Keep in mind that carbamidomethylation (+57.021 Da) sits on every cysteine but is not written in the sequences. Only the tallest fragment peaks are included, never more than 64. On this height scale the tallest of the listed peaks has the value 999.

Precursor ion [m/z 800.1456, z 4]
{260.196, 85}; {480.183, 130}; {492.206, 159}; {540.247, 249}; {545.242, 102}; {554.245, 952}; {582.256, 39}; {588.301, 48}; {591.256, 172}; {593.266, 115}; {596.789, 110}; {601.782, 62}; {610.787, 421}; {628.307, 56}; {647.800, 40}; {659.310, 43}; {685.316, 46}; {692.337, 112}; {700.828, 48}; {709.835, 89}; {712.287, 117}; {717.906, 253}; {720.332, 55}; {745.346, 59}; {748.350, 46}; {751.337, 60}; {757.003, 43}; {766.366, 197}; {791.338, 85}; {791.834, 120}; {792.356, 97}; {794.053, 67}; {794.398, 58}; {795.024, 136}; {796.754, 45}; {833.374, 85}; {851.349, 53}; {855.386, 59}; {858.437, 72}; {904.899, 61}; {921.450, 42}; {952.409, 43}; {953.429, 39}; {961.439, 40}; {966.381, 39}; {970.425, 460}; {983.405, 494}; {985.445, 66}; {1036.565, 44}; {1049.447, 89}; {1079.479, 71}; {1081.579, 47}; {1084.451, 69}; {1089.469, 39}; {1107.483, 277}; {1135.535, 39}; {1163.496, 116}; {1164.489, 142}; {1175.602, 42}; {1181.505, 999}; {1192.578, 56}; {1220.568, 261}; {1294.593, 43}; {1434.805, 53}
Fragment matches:
mz,ion
260.196,y2
1434.805,y13
717.906,y13++
Possible sequences:
1) EGSEFTCPDKNPSNSIPTTVHSLRPADIK (about even)
Observed mass: 3196.553 Da

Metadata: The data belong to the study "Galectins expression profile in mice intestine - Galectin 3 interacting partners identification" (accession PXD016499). Organism of origin: Mus musculus. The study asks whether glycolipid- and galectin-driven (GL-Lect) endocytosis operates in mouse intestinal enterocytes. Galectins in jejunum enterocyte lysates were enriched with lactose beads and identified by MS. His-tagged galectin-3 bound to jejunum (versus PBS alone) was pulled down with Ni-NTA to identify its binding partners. Recorded for this sample: strain: C57BL/6; material: jejunum enterocytes. Protein cleavage by trypsin. The fragments were produced by HCD.